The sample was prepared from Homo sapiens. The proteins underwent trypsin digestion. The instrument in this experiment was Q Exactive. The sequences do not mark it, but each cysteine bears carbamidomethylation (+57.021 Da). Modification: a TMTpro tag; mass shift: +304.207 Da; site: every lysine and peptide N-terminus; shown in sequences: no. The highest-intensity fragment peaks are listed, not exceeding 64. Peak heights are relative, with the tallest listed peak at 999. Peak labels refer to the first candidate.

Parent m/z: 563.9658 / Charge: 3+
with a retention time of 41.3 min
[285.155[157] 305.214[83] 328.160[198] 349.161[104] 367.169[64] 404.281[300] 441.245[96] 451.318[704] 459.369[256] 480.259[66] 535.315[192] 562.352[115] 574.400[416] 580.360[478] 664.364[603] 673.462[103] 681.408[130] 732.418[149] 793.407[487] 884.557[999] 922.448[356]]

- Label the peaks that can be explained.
  451.318 y1; 580.360 y2; 681.408 y3; 404.281 b1; 535.315 b2; 664.364 b3; 793.407 b4; 922.448 b5; 562.352 y2-H2O; 305.214 tag ion

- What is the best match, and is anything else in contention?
  1. VMEEESTEK (confidence 99%)

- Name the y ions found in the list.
  y1, y2 and y3.

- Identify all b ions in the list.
  b1, b2, b3, b4 and b5.